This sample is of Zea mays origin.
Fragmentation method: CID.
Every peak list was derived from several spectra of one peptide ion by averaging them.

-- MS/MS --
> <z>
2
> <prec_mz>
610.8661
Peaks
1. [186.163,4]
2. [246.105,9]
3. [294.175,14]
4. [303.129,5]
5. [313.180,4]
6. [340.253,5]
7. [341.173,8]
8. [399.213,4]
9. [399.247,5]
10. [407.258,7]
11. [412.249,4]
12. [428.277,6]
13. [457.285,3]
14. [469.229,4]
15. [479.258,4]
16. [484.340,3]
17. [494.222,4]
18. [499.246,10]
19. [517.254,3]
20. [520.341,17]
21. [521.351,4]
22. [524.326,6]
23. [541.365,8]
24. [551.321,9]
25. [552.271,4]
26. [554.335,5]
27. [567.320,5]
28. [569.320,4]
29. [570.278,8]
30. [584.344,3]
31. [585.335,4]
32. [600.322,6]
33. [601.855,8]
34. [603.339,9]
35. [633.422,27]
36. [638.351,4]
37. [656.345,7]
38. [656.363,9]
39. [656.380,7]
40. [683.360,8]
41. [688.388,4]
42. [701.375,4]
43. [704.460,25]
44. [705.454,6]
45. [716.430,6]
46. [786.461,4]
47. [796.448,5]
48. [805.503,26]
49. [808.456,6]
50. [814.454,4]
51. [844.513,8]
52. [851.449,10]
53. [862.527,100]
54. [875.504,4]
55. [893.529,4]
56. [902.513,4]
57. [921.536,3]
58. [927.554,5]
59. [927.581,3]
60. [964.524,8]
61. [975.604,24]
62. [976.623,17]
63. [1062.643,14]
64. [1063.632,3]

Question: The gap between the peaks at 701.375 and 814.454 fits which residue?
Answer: A difference of 113.079 is observed; it matches leucine or isoleucine (L/I), residue mass 113.084.

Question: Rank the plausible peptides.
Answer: TGSLGTALLLFK
Assignment confidence: firm, 99%
Could also be: none

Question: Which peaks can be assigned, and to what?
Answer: y2 294.18, y3 407.26, y4 520.34, y5 633.42, y6 704.46, y7 805.50, y8 862.53, y9 975.60, y10 1062.64, b3 246.11, b6 517.25, b8 701.38, b9 814.45, y8-H2O 844.51, y11-H2O²⁺ 551.32, b4-H2O 341.17, b6-H2O 499.25, b7-H2O 570.28, b8-H2O 683.36, b9-H2O 796.45, a9 786.46, prec-H2O²⁺ 601.86, int. LLL 340.25, int. TALL 399.25, y4 13C 521.35, y6 13C 705.45, y9 13C 976.62, y10 13C 1063.63

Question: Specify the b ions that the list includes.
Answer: b3, b6, b8 and b9.